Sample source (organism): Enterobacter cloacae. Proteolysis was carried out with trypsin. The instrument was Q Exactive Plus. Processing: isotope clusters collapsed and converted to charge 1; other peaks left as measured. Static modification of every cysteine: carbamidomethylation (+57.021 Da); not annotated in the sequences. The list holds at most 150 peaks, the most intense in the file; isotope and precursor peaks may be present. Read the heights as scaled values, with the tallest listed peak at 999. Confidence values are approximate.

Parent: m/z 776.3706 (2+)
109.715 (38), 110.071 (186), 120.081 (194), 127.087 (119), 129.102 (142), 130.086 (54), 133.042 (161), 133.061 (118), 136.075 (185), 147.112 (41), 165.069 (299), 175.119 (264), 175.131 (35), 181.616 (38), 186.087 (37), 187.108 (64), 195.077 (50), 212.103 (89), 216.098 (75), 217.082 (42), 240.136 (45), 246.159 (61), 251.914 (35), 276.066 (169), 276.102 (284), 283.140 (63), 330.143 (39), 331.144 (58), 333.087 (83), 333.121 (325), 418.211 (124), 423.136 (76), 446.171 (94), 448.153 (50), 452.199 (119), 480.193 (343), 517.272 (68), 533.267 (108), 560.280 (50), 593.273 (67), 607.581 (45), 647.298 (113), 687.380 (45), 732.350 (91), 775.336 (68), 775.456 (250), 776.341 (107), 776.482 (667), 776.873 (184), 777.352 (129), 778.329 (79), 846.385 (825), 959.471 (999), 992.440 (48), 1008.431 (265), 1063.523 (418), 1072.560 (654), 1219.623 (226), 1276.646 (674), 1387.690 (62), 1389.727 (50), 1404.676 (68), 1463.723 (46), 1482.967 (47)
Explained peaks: y8 at 959.471, y7 at 846.385, y11 at 1276.646, y9 at 1072.560, b4 at 480.193, b3 at 333.121, b2 at 276.102, y1 at 175.119, y10 at 1219.623, imm. F at 120.081, imm. H at 110.071, imm. Y at 136.075, a4 at 452.199, y5 at 647.298, b2-CH4SO at 212.103, b5 at 593.273, y12-NH3 at 1387.690, internal-QG at 186.087
Proposed peptide: M[Oxidation]QGFIIAQDYGHR, 99%
Molecular formula: C68H102N20O20S
Monoisotopic mass: 1550.7300 Da
Mass error: -2.2 ppm
Intensity explained: 53%
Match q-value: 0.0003
Observed mass: 1550.727 Da
Residues whose order the peaks leave open: M1-Q2, A7-Q8, D9-H12